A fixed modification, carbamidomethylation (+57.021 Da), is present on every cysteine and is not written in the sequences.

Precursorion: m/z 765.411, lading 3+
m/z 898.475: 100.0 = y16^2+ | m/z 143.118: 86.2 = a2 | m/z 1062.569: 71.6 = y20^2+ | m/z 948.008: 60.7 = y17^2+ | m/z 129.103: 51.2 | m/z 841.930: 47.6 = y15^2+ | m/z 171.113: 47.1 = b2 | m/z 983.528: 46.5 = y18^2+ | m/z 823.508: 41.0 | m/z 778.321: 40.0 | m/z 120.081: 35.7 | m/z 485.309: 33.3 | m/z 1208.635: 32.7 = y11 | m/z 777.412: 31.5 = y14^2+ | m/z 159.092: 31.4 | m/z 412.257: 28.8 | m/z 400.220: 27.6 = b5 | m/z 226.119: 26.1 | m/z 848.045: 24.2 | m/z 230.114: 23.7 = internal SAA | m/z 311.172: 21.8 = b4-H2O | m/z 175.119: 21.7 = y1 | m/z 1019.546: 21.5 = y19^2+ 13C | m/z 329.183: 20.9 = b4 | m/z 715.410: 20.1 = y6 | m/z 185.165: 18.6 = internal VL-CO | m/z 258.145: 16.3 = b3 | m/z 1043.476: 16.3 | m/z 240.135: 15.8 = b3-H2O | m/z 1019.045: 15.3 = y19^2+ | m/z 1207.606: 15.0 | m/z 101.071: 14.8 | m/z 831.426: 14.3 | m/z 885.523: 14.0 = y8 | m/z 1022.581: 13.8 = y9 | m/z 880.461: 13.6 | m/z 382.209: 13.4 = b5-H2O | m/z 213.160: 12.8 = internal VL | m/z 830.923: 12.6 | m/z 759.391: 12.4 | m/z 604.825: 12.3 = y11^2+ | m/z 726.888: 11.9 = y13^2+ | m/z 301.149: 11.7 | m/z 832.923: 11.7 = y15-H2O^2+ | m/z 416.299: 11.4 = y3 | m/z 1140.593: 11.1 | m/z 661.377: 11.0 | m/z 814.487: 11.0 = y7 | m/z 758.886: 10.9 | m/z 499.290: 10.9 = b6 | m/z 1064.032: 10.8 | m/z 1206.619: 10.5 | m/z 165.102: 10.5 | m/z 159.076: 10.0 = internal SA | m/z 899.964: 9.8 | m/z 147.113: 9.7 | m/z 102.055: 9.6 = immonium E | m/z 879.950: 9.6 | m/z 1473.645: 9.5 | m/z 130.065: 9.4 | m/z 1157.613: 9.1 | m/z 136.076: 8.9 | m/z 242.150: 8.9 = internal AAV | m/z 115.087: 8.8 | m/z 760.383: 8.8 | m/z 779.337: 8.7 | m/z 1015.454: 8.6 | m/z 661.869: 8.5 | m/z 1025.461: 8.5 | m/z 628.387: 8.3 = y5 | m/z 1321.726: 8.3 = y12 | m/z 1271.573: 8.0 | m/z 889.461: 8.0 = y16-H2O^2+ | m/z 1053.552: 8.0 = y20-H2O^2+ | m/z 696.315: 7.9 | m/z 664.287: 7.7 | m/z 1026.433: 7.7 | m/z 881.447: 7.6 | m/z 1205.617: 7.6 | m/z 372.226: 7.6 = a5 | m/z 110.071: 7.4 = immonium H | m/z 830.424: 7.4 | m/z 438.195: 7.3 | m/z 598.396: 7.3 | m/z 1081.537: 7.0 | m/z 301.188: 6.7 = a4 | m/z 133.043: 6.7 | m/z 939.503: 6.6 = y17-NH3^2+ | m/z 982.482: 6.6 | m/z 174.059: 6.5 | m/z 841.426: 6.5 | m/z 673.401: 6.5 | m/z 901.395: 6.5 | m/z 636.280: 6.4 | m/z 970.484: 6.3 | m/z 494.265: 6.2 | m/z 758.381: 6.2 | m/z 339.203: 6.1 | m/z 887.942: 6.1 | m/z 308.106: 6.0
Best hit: AVSAAVLETMIGEHAVSPDLKR (confidence 70%); alternatively AVSAAVLETMIGEHAVSPDIKR (confidence 30%)

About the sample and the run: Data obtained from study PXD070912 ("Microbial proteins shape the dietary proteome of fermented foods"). The sample: material: tempeh; extract: SDS lysate, S-Trap tryptic peptides. Peptides were generated by digestion with trypsin. How were the spectra acquired? On Orbitrap Exploris 480, using HCD.